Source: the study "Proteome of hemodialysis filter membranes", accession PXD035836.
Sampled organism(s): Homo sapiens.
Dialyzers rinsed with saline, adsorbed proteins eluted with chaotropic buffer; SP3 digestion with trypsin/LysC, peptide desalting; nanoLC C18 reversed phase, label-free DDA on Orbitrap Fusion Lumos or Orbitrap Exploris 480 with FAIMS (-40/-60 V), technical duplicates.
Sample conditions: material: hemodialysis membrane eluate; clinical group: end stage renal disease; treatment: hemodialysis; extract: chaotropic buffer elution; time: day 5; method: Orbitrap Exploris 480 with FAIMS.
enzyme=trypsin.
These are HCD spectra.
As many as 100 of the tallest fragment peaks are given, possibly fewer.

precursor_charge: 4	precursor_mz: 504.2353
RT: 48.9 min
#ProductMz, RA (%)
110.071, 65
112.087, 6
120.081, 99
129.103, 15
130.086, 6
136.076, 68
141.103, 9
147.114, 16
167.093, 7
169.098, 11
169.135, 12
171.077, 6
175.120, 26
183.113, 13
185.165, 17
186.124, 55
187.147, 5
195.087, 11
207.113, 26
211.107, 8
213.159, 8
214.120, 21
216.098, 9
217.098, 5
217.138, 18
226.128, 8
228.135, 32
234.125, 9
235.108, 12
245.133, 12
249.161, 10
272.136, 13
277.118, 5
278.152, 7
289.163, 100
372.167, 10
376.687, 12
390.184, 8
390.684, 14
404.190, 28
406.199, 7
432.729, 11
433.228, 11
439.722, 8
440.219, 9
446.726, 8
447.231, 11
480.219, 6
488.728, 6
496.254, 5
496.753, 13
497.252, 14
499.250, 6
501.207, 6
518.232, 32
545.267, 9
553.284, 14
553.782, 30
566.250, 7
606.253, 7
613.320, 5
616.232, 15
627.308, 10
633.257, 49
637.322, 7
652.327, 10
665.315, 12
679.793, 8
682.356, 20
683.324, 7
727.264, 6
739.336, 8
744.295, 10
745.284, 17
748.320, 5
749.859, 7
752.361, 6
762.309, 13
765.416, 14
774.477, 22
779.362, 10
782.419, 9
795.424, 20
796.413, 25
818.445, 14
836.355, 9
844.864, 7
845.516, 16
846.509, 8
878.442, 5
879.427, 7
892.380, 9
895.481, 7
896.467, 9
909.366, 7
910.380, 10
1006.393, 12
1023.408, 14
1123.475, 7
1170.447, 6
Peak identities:
ion	m/z
y2	289.163
immonium F	120.081
immonium H	110.071
y5	633.257
y4	518.232
b2	228.135
y3	404.190
y1	175.120
y6-NH3	745.284
y5-NH3	616.232
b10^2	553.284
y8	1023.408
y6	762.309
y2-NH3	272.136
y8-NH3	1006.393
int. HSF	372.167
y6-H2O	744.295
b2-NH3	211.107
b8^2	446.726
y7	909.366
immonium R-NH3	112.087
y4-NH3	501.207
b9^2	496.254
Peptide call: INVGHSFHVNFEDNDNR
Probability: 99%
Alternatives: none close
Modifications: none; Monoisotopic mass: 2012.9089 Da; Precursor mass error: +1.6 ppm; Intensity explained: 39%; Bond coverage: 10 of 16; Protein's organism: Homo sapiens; Cleavage: one end was not made by the enzyme